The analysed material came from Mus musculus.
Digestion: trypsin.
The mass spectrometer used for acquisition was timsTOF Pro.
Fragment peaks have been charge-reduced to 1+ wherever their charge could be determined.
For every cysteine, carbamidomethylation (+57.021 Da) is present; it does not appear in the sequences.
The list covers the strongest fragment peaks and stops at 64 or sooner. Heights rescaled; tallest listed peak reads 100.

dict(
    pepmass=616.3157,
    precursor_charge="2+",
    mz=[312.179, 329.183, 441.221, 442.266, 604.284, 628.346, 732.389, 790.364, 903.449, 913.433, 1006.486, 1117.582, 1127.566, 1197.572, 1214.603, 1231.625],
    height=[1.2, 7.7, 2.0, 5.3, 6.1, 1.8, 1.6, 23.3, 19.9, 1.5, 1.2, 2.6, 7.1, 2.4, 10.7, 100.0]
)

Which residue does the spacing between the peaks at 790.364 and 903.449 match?
The difference is 113.085, which corresponds to leucine or isoleucine (L/I), residue mass 113.084.

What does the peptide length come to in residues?
Residue count: 8.

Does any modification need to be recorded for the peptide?
Affirmative: hydroxyisobutyrylation on K2.

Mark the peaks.
y2 +HR at 312.179, y3 +E at 441.221, y4 +Y at 604.284, y5 +W at 790.364, y6 +I at 903.449, y7 +K(hib) at 1117.582, b2 +NK(hib) at 329.183, b3 +I at 442.266, b4 +W at 628.346, p at 1231.625

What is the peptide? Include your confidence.
NK(hib)IWYEHR
Conf.: 90%
Next best: none found

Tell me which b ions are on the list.
b2, b3 and b4.

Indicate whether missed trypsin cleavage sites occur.
Zero.

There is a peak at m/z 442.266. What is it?
What appears at m/z 442.266 is b3, namely the first 3 residues (NKI), charge 1+.

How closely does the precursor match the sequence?
Referenced to the computed m/z of 616.3146, the error is +1.9 ppm.